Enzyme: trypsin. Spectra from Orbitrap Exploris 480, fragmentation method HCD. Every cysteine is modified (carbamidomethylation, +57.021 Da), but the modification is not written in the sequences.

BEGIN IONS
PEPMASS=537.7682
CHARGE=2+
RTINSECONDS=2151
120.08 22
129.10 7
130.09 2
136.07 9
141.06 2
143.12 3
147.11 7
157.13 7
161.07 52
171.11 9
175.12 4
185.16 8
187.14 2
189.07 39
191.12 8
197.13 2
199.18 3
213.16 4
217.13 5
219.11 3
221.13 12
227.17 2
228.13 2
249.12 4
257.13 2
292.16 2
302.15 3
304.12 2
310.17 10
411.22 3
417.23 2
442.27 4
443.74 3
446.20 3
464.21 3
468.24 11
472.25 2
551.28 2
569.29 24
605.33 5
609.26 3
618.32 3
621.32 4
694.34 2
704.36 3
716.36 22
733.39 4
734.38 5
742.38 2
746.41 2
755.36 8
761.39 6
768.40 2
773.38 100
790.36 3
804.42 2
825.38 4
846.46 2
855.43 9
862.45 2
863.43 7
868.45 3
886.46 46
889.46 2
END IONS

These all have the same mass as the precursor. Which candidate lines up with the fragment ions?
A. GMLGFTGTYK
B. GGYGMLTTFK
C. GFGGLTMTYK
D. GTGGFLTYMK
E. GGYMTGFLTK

Candidate A: GMLGFTGTYK. Count the b and y ions that match: 11 for A, 1 for B, 3 for C, 1 for D and 1 for E.

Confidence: confident, 99%
Annotated peaks: 147.11 [y1 +K]; 310.17 [y2 +Y]; 411.22 [y3 +T]; 468.24 [y4 +G]; 569.29 [y5 +T]; 716.36 [y6 +F]; 773.38 [y7 +G]; 886.46 [y8 +L]; 443.74 [y8 2+]; 189.07 [b2 +GM]; 302.15 [b3 +L]; 129.10 [y1-H2O]; 130.09 [y1-NH3]; 292.16 [y2-H2O]; 551.28 [y5-H2O]; 755.36 [y7-H2O]; 868.45 [y8-H2O]; 161.07 [a2]; 143.12 [LG-CO internal]; 171.11 [LG internal]; 221.13 [FT-CO internal]; 249.12 [FT internal]; 120.08 [immonium F]; 136.07 [immonium Y]